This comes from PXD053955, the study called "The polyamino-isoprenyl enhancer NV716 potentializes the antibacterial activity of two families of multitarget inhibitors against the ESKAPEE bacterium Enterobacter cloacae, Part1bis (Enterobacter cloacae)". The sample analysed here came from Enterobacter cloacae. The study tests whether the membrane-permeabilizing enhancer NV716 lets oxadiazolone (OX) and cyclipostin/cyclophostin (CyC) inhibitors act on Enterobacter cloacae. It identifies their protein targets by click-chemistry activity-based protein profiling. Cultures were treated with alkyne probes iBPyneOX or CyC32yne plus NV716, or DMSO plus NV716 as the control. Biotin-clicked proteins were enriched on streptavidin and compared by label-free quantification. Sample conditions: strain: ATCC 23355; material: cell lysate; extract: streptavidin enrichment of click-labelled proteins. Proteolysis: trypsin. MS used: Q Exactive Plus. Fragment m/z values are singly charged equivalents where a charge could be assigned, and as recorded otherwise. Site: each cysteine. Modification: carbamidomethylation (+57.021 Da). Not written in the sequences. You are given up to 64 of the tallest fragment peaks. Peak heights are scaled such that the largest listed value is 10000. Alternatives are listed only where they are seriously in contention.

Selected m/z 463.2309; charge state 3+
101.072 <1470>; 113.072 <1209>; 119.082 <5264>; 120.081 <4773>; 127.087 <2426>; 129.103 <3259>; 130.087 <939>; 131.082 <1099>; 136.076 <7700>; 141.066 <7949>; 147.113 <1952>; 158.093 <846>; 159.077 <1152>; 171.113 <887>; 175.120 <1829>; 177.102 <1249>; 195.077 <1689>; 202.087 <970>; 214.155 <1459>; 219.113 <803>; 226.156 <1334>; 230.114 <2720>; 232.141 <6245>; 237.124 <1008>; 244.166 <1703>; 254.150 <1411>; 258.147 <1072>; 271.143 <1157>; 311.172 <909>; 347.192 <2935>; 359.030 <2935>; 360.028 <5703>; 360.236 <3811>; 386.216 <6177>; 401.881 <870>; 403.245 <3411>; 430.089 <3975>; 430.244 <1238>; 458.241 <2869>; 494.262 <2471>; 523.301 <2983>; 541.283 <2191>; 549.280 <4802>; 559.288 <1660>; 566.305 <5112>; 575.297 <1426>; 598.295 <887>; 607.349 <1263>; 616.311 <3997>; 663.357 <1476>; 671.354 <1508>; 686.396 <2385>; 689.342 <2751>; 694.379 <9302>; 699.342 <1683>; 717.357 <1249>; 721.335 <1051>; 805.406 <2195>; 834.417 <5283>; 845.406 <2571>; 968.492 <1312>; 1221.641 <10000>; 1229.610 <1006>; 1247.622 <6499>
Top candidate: QAAAQAATGDGLDAK
Certainty: very weak, 20%
Also possible: QAAAQAATGDGIDAK (very weak, 20%)
These differ only by I and L, which have the same mass.
Neutral mass: 1386.671 Da
Marked peaks (best match):
101.072 <1470> a1; 113.072 <1209> ?; 119.082 <5264> ?; 120.081 <4773> ?; 127.087 <2426> ?; 129.103 <3259> y1-H2O; 130.087 <939> y1-NH3; 131.082 <1099> ?; 136.076 <7700> ?; 141.066 <7949> ?; 147.113 <1952> y1; 158.093 <846> ?; 159.077 <1152> ?; 171.113 <887> ?; 175.120 <1829> ?; 177.102 <1249> ?; 195.077 <1689> ?; 202.087 <970> ?; 214.155 <1459> ?; 219.113 <803> ?; 226.156 <1334> ?; 230.114 <2720> ?; 232.141 <6245> ?; 237.124 <1008> ?; 244.166 <1703> ?; 254.150 <1411> ?; 258.147 <1072> ?; 271.143 <1157> b3; 311.172 <909> ?; 347.192 <2935> ?; 359.030 <2935> ?; 360.028 <5703> ?; 360.236 <3811> ?; 386.216 <6177> ?; 401.881 <870> ?; 403.245 <3411> ?; 430.089 <3975> ?; 430.244 <1238> ?; 458.241 <2869> ?; 494.262 <2471> ?; 523.301 <2983> ?; 541.283 <2191> b6; 549.280 <4802> ?; 559.288 <1660> y12^2; 566.305 <5112> ?; 575.297 <1426> ?; 598.295 <887> ?; 607.349 <1263> ?; 616.311 <3997> ?; 663.357 <1476> ?; 671.354 <1508> ?; 686.396 <2385> ?; 689.342 <2751> ?; 694.379 <9302> ?; 699.342 <1683> ?; 717.357 <1249> ?; 721.335 <1051> ?; 805.406 <2195> ?; 834.417 <5283> ?; 845.406 <2571> ?; 968.492 <1312> ?; 1221.641 <10000> ?; 1229.610 <1006> ?; 1247.622 <6499> ?